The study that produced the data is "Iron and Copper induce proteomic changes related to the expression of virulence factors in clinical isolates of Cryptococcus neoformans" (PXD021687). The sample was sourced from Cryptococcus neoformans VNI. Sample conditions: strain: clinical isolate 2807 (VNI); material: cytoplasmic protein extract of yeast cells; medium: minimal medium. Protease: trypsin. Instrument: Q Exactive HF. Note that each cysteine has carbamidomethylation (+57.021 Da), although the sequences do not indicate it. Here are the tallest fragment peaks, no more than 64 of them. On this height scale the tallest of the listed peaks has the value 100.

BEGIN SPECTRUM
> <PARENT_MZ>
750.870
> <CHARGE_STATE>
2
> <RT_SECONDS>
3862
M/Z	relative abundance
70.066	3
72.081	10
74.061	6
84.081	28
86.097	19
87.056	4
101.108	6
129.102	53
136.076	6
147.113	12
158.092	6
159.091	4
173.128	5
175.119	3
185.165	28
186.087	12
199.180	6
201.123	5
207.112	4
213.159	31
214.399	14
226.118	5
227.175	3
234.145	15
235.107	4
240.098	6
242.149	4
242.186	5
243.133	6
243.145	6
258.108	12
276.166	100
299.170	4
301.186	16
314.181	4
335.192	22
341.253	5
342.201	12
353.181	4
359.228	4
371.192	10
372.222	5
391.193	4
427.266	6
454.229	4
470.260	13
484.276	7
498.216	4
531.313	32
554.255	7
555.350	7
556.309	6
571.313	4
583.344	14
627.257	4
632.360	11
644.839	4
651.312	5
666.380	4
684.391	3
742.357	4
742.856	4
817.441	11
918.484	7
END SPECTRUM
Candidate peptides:
- KNALEEYVYDTR (99%)
Modified residues: none; Theoretical neutral mass: 1499.7256 Da; Share of listed intensity explained: 35%; Source protein: Heat shock 70kDa protein 4 (CNAG_06208, J9W2T4); Taxon: Cryptococcus neoformans
Ion assignments:
175.119 → y1
276.166 → y2
391.193 → y3
554.255 → y4
243.145 → b2
314.181 → b3
427.266 → b4
556.309 → b5
158.092 → y1-17
226.118 → b2-17
101.108 → a1
742.357 → precursor-17^2
299.170 → internal-NAL
72.081 → immonium V
74.061 → immonium T
84.081 → immonium K-17
86.097 → immonium L/I
87.056 → immonium N
136.076 → immonium Y
742.856 → precursor-17^2 iso1
Another precursor seems to contribute: VLEQLTGQTPVTSK (2+), giving y1 147.113, b2 213.159, y2 234.145, y3 335.192, b3 342.201, b4 470.260, y5 531.313, b5 583.344, y6 632.360, b6 684.391, y8 817.441, y9 918.484